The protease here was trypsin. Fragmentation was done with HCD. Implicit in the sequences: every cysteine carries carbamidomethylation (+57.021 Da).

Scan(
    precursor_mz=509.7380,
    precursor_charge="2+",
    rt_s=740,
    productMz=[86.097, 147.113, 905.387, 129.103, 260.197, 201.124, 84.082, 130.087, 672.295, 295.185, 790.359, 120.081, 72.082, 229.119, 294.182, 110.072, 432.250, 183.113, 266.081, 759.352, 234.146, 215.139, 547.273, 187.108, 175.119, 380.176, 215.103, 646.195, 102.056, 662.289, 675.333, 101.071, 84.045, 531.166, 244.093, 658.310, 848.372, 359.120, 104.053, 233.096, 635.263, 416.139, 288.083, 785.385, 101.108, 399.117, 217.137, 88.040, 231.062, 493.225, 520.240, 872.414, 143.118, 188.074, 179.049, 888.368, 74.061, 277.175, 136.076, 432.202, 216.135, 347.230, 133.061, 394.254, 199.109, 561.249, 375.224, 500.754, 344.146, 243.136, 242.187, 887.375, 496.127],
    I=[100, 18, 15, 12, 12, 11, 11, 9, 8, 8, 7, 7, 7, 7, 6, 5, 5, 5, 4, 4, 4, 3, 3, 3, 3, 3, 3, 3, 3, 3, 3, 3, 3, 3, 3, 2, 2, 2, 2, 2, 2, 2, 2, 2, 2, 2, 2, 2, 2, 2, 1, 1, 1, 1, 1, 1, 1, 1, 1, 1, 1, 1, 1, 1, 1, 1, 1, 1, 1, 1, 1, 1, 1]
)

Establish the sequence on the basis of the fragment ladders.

Precursor neutral mass is 1017.461 Da (m/z 509.7380, charge state 2+).

y series | from C-terminus | start H2O + H+ (19.018):
y1 147.113: +128.095 = K
y2 260.197: +113.084 = L/I
y3 375.224: +115.027 = D
y4 432.250: +57.026 = G
y5 547.273: +115.023 = D
y6 675.333: +128.060 = Q
y7 790.359: +115.026 = D
y8 905.387: +115.028 = D
Subtract the last y ion from the whole peptide (MH+): 113.08 = L/I

b ions: N-terminus first, starting mass one proton (1.007):
b2 229.119: +228.112 = a gap consistent with D + L/I, or E + V, or M + P
b3 344.146: +115.027 = D

Calculated mass 1017.461 Da; matched peptide IDDQDGDIK. The ladders do not distinguish L from I.

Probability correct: 99%
Fragment ions: 84.045 [immonium Q-NH3] | 84.082 [immonium K-NH3] | 86.097 [immonium L/I] | 88.040 [immonium D] | 101.071 [immonium Q] | 101.108 [immonium K] | 129.103 [y1-H2O] | 130.087 [y1-NH3] | 147.113 [y1] | 201.124 [a2] | 229.119 [b2] | 231.062 [internal DD] | 242.187 [y2-H2O] | 244.093 [internal DQ] | 260.197 [y2] | 288.083 [internal DGD] | 344.146 [b3] | 359.120 [internal DDQ] | 375.224 [y3] | 416.139 [internal DQDG] | 432.250 [y4] | 547.273 [y5] | 658.310 [y6-NH3] | 675.333 [y6] | 790.359 [y7] | 887.375 [y8-H2O] | 888.368 [y8-NH3] | 905.387 [y8]